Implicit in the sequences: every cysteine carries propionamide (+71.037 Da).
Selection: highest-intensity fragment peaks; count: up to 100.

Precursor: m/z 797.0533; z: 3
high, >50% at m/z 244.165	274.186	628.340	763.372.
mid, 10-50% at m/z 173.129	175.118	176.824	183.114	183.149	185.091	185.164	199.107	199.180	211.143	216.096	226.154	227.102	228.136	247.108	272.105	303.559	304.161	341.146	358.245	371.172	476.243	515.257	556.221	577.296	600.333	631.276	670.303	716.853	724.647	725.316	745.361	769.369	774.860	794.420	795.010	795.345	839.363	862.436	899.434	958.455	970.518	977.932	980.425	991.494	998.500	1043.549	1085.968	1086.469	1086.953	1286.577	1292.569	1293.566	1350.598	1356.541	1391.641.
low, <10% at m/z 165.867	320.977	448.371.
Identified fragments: 175.118: y1; 274.186: y2; 371.172: internal PCV; 476.243: y4; 515.257: b5; 577.296: y5; 628.340: b6; 745.361: y6-H2O; 763.372: y6; 862.436: y7; 899.434: b8; 970.518: a9; 991.494: y8; 998.500: b9; 1292.569: y11; 1293.566: y11 isotope; 1391.641: y12
Likeliest peptide: GRTEAIPCVVGDEEVWTSDVR (confidence 99%)
Precursor error: +0.0 ppm | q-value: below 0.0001 | Protein: Delta-1-pyrroline-5-carboxylate dehydrogenase, mitochondrial (ALDH4A1, A7YWE4) | Species: Bos taurus | Order not fixed by the main ion series: G1-A5, P7-C8, G11-E13, S18-D19

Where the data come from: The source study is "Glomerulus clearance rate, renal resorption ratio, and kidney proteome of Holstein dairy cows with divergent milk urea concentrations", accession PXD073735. Organism of origin: Bos taurus. The peptides result from digestion with trypsin. MS instrument: Q Exactive HF.